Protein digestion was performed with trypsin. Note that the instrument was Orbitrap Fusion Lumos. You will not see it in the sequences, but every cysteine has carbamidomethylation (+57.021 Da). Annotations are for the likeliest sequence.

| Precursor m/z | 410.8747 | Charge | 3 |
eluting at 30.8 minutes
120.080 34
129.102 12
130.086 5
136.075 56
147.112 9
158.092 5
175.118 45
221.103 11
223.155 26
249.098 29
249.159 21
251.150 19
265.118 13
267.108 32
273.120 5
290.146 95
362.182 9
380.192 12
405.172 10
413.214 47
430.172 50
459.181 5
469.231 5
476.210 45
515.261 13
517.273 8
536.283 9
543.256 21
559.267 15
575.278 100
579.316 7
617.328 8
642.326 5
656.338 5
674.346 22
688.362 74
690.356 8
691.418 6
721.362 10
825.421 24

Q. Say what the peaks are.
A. 175.118 is y1+ +R | 290.146 is y2+ +D | 405.172 is y3+ +D | 476.210 is y4+ +A | 575.278 is y5+ +V | 688.362 is y6+ +I | 825.421 is y7+ +H | 413.214 is y7++ | 559.267 is y9++ +YE | 543.256 is b4+ | 656.338 is b5+ +I | 158.092 is y1-NH3+ | 273.120 is y2-NH3+ | 459.181 is y4-NH3+ | 249.159 is a2+ | 515.261 is a4+ | 223.155 is int. HI-CO | 249.098 is int. EH-H2O | 251.150 is int. HI | 267.108 is int. EH | 362.182 is int. EHI-H2O | 380.192 is int. EHI | 430.172 is int. YEH | 136.075 is imm Y

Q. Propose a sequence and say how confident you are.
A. LYEHIVADDR - 99%

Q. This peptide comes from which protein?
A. Lanosterol synthase (LSS, P48449), residues 319 to 328.

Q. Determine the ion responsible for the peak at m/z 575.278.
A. The peak at m/z 575.278 is y5+: the last 5 residues (VADDR), charge 1+.

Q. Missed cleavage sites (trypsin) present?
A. No missed sites.

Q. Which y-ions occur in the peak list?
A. y1, y2, y3, y4, y5, y6, y7 and y9.